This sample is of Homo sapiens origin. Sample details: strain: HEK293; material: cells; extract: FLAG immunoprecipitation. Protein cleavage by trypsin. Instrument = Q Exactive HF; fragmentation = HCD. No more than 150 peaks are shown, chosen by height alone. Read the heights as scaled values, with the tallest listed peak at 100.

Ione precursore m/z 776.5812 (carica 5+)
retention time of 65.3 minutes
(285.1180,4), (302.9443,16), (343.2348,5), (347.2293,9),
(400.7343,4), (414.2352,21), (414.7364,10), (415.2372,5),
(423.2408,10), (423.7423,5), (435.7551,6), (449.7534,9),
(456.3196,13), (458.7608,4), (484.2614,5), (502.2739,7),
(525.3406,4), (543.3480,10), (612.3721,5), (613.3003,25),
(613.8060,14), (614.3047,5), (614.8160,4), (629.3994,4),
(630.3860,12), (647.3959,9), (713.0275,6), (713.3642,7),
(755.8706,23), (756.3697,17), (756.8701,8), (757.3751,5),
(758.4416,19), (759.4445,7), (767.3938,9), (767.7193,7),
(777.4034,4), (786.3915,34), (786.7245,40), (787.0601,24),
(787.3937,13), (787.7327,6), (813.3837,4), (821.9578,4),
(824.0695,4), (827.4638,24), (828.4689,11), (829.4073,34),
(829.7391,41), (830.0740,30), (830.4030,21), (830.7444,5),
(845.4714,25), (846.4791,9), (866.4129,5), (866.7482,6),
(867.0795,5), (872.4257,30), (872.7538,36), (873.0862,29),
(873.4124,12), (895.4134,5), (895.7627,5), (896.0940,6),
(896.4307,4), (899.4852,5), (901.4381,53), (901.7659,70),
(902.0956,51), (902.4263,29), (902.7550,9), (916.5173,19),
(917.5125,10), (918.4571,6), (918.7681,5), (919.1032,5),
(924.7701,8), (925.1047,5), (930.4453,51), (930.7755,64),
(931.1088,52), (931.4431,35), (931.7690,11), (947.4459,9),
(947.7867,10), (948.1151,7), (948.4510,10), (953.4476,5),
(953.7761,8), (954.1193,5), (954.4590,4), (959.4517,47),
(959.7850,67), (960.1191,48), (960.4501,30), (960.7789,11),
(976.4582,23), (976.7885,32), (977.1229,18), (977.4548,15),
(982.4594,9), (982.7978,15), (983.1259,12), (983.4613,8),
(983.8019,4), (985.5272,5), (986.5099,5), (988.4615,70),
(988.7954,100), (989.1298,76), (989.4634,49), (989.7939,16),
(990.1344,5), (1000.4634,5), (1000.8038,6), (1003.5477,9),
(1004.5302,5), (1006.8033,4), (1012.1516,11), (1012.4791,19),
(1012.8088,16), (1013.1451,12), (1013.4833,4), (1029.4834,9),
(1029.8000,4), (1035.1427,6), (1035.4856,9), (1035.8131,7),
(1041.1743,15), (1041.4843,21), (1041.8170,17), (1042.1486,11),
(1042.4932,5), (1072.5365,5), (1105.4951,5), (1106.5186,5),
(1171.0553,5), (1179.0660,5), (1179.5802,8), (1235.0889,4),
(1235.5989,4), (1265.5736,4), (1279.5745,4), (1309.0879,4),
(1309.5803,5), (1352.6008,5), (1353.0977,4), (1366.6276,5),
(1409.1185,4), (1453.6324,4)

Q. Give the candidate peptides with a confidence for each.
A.
* KITLSSQSASSSSEEGYLERIDGLDFC(cam)RDSNVSLK (secure)

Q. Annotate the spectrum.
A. 343.2348 is b(3)+, 347.2293 is y(3)+, 414.2352 is b(8)-H2O++, 414.7364 is b(8)-H2O++ 13C, 415.2372 is b(8)-H2O++ 13C2, 423.2408 is b(8)++, 423.7423 is b(8)++ 13C, 449.7534 is b(9)-H2O++, 456.3196 is b(4)+, 458.7608 is b(9)++, 502.2739 is b(10)++, 525.3406 is b(5)-H2O+, 543.3480 is b(5)+, 612.3721 is b(6)-H2O+, 613.3003 is y(10)++, 613.8060 is y(10)++ 13C, 614.3047 is y(10)++ 13C2, 630.3860 is b(6)+, 713.0275 is y(18)+++, 713.3642 is y(18)+++ 13C, 755.8706 is y(13)++, 756.3697 is y(13)++ 13C, 756.8701 is y(13)++ 13C2, 757.3751 is y(13)++ 13C3, 758.4416 is b(7)+, 759.4445 is b(7)+ 13C, 767.3938 is y(19)+++, 786.3915 is y(20)+++, 786.7245 is y(20)+++ 13C, 787.0601 is y(20)+++ 13C2, 787.3937 is y(20)+++ 13C3, 813.3837 is y(14)++, 827.4638 is b(8)-H2O+, 828.4689 is b(8)-H2O+ 13C, 829.4073 is y(21)+++, 829.7391 is y(21)+++ 13C, 830.0740 is y(21)+++ 13C2, 830.4030 is y(21)+++ 13C3, 845.4714 is b(8)+, 846.4791 is b(8)+ 13C, 872.4257 is y(22)+++, 872.7538 is y(22)+++ 13C, 873.0862 is y(22)+++ 13C2, 899.4852 is b(9)-NH3+, 901.4381 is y(23)+++, 901.7659 is y(23)+++ 13C, 902.0956 is y(23)+++ 13C2, 902.4263 is y(23)+++ 13C3, 916.5173 is b(9)+, 917.5125 is b(9)+ 13C, 930.4453 is y(24)+++, 930.7755 is y(24)+++ 13C, 931.1088 is y(24)+++ 13C2, 931.4431 is y(24)+++ 13C3, 959.4517 is y(25)+++, 959.7850 is y(25)+++ 13C, 960.1191 is y(25)+++ 13C2, 960.4501 is y(25)+++ 13C3, 985.5272 is b(10)-H2O+, 986.5099 is b(10)-NH3+, 988.4615 is y(26)+++, 988.7954 is y(26)+++ 13C, 989.1298 is y(26)+++ 13C2, 989.4634 is y(26)+++ 13C3, 1003.5477 is b(10)+, 1012.1516 is y(27)+++, 1012.4791 is y(27)+++ 13C, 1012.8088 is y(27)+++ 13C2, 1013.1451 is y(27)+++ 13C3, 1179.0660 is y(20)++, 1235.0889 is y(21)-NH3++, 1235.5989 is y(21)-NH3++ 13C

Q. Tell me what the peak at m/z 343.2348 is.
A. The peak at m/z 343.2348 comes from b(3)+, that is, the first 3 residues (KIT), charge 1+.